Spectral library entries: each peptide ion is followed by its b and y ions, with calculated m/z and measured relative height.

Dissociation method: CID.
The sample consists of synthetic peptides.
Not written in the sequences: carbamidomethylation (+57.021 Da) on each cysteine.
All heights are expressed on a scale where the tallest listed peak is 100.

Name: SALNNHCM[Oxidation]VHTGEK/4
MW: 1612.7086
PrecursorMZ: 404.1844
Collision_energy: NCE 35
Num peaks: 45
138.581 1 y2^2
147.113 1 y1
159.076 21 b2
167.092 1 y3^2
191.099 1 y5^3
217.616 1 y4^2
224.122 1 y6^3
272.160 2 b3
273.134 1 y7^3
276.155 1 y2
286.145 1 y5^2
319.156 1 b6^2
333.177 1 y3
335.680 1 y6^2
372.164 1 y9^3
386.203 3 b4
394.171 1 b10^3
399.172 1 b7^2
410.178 3 y10^3
427.854 1 b11^3
434.225 1 y4
446.861 3 b12^3
472.689 1 b8^2
485.887 100 y12^3
489.213 33 y8^2
489.875 47 b13^3
500.246 1 b5
509.566 50 y13^3
522.224 1 b9^2
557.742 1 y9^2
571.283 1 y5
590.753 1 b10^2
614.763 4 y10^2
637.305 1 b6
641.277 1 b11^2
670.352 1 y6
671.785 2 y11^2
728.327 1 y12^2
734.309 1 b13^2
797.336 1 b7
817.387 1 y7
944.371 1 b8
977.418 1 y8
1043.440 1 b9
1114.477 1 y9

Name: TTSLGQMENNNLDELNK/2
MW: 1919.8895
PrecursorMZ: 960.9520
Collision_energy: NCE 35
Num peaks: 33
290.135 1 b3
374.240 23 y3
403.219 5 b4
460.240 3 b5
480.243 1 y8^2
503.282 31 y4
537.265 1 y9^2
588.299 8 b6
601.786 5 y10^2
618.309 50 y5
667.306 3 y11^2
719.339 15 b7
731.336 23 y12^2
731.393 23 y6
759.846 16 y13^2
845.436 26 y7
848.382 14 b8
859.904 100 y15^2
910.428 7 y16^2
1073.522 53 y9
1076.468 9 b10
1190.511 4 b11
1202.565 65 y10
1303.595 15 b12
1333.605 60 y11
1418.622 19 b13
1461.664 13 y12
1518.685 35 y13
1547.664 16 b14
1631.769 1 y14
1660.748 11 b15
1718.801 2 y15
1774.791 8 b16

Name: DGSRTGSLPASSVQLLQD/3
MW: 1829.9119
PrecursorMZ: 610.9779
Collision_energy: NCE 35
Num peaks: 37
173.056 1 b2
259.122 1 b5^2
260.088 1 b3
262.103 16 y2
331.149 2 b7^2
375.187 6 y3
387.691 6 b8^2
416.189 1 b4
436.217 3 b9^2
471.736 11 b10^2
488.271 9 y4
515.252 8 b11^2
517.237 2 b5
558.768 26 b12^2
574.258 5 b6
616.330 4 y5
661.290 2 b7
672.331 21 b14^2
715.398 7 y6
728.873 44 b15^2
774.374 24 b8
785.415 93 b16^2
786.423 15 y15^2
802.430 7 y7
849.444 100 b17^2
858.450 3 y17^2
871.427 1 b9
889.463 4 y8
942.464 2 b10
960.500 2 y9
1029.496 1 b11
1057.552 3 y10
1116.528 1 b12
1170.636 1 y11
1215.596 1 b13
1314.690 1 y13
1343.655 1 b14

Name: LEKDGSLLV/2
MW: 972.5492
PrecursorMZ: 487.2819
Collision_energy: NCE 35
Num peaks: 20
231.170 18 y2
243.134 30 b2
272.142 1 b5^2
315.658 1 b6^2
344.254 2 y3
366.219 1 y7^2
371.229 12 b3
372.200 8 b7^2
428.742 100 b8^2
430.740 1 y8^2
431.286 2 y4
486.256 1 b4
488.308 1 y5
543.277 2 b5
603.335 4 y6
630.309 5 b6
731.430 78 y7
743.393 56 b7
856.477 43 b8
860.472 8 y8